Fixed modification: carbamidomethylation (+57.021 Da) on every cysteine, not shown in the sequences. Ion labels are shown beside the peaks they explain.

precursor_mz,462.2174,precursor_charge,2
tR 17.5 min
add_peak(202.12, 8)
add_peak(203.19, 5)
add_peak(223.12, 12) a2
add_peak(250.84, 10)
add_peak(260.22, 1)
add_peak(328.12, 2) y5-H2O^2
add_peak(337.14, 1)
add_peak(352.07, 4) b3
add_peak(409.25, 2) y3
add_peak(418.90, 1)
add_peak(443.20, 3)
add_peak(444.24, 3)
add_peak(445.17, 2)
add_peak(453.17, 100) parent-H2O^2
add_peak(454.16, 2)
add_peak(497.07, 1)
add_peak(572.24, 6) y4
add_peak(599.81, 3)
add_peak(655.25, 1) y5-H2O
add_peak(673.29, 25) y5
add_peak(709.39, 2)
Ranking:
#1 SYTYAYR: 99%
PTMs: none | Error: +1.9 ppm | Intensity explained: 78% | Cleavages seen: 3 of 6 | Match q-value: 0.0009 | Taxon: Trichococcus patagoniensis

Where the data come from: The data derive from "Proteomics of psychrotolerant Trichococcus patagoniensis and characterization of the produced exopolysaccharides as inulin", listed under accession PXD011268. The sample was obtained from Trichococcus patagoniensis. Experimental condition: strain: DSM 18806T; material: cells; treatment: growth at 30 °C; extract: French press lysate, in-gel tryptic digest; fraction: gel slice d. Cleavage enzyme: trypsin. Acquisition details: instrument LTQ Orbitrap, fragmentation CID. Fragment masses are of low resolution, good to about 0.5 m/z.